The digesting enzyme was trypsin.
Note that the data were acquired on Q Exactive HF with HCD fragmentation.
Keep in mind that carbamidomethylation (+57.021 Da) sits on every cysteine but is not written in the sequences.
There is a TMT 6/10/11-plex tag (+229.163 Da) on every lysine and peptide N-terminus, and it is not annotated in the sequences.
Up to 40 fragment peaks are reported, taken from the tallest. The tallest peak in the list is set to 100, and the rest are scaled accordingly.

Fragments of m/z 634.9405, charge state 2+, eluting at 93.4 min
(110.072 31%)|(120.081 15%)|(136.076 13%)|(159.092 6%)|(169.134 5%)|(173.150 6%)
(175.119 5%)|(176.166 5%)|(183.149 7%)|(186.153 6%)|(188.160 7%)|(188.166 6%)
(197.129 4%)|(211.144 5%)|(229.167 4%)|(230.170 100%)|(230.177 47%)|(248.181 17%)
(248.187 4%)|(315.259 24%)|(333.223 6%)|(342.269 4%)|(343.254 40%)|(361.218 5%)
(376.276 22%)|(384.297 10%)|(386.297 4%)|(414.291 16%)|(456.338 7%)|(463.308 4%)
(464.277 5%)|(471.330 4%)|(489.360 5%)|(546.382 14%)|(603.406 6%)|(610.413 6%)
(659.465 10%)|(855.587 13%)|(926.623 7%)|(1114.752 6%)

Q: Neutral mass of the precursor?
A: 1267.866 Da, calculated as (m/z − 1.00728) × 2.

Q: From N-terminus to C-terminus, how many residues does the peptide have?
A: 8 residues in total.

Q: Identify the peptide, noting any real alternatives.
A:
1) IAPVIGLK (confidence 0.99)

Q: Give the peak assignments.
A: 376.28: y1, 489.36: y2, 546.38: y3, 659.47: y4, 855.59: y6, 926.62: y7, 343.25: b1, 414.29: b2, 610.41: b4, 315.26: a1, 386.30: a2, 230.17: tag ion

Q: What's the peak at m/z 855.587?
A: The identity of the m/z 855.587 peak is y6: the last 6 residues (PVIGLK), charge 1+.

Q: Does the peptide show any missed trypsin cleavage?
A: No missed sites.